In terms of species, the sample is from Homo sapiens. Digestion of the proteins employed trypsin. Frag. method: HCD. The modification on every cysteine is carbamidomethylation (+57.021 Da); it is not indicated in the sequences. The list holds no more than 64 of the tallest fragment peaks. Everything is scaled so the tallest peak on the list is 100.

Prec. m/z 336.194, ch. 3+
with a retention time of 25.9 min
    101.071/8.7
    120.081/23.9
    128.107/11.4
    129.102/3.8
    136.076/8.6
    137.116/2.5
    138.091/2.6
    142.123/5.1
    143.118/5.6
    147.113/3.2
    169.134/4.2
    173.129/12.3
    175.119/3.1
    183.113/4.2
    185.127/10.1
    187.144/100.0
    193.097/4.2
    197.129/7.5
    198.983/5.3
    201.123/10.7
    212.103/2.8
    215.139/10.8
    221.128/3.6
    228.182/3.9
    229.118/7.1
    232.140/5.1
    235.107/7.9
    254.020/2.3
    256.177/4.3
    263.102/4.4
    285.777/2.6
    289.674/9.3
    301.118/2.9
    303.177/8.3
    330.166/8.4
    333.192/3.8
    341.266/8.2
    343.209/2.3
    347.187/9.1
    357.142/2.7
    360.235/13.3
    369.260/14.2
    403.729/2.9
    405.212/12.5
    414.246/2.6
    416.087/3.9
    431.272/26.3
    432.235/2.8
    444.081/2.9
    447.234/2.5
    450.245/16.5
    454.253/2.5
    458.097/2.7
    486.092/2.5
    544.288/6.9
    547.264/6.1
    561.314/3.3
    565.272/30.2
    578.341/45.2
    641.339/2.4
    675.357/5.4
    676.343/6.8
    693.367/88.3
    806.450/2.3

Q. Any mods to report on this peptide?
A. The answer is no.

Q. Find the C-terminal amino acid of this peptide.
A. It is lysine (K).

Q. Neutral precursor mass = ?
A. Neutral mass = 3 × (m/z − 1.00728) = 1005.560 Da.

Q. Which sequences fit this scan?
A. VTIDFAGRK, 99%

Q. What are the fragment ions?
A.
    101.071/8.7 [unassigned]
    120.081/23.9 [immonium F]
    128.107/11.4 [unassigned]
    129.102/3.8 [y1-18]
    136.076/8.6 [unassigned]
    137.116/2.5 [unassigned]
    138.091/2.6 [unassigned]
    142.123/5.1 [unassigned]
    143.118/5.6 [unassigned]
    147.113/3.2 [y1]
    169.134/4.2 [unassigned]
    173.129/12.3 [a2]
    175.119/3.1 [unassigned]
    183.113/4.2 [b2-18]
    185.127/10.1 [unassigned]
    187.144/100.0 [int(TI-28)]
    193.097/4.2 [unassigned]
    197.129/7.5 [int(TI-18)]
    198.983/5.3 [unassigned]
    201.123/10.7 [b2]
    212.103/2.8 [unassigned]
    215.139/10.8 [int(TI)]
    221.128/3.6 [unassigned]
    228.182/3.9 [unassigned]
    229.118/7.1 [int(ID)]
    232.140/5.1 [unassigned]
    235.107/7.9 [int(DF-28)]
    254.020/2.3 [unassigned]
    256.177/4.3 [unassigned]
    263.102/4.4 [int(DF)]
    285.777/2.6 [unassigned]
    289.674/9.3 [y5^2]
    301.118/2.9 [unassigned]
    303.177/8.3 [unassigned]
    330.166/8.4 [int(TID)]
    333.192/3.8 [unassigned]
    341.266/8.2 [unassigned]
    343.209/2.3 [y3-17]
    347.187/9.1 [y6^2]
    357.142/2.7 [unassigned]
    360.235/13.3 [y3]
    369.260/14.2 [unassigned]
    403.729/2.9 [y7^2]
    405.212/12.5 [unassigned]
    414.246/2.6 [y4-17]
    416.087/3.9 [unassigned]
    431.272/26.3 [y4]
    432.235/2.8 [int(FAGR)]
    444.081/2.9 [unassigned]
    447.234/2.5 [unassigned]
    450.245/16.5 [unassigned]
    454.253/2.5 [y8^2]
    458.097/2.7 [unassigned]
    486.092/2.5 [unassigned]
    544.288/6.9 [unassigned]
    547.264/6.1 [unassigned]
    561.314/3.3 [y5-17]
    565.272/30.2 [unassigned]
    578.341/45.2 [y5]
    641.339/2.4 [unassigned]
    675.357/5.4 [y6-18]
    676.343/6.8 [y6-17]
    693.367/88.3 [y6]
    806.450/2.3 [y7]

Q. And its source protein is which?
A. Activating signal cointegrator 1 (TRIP4, Q15650), residues 326 to 334.

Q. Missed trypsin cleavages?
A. 1, namely after R8.

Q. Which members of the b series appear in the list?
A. b2.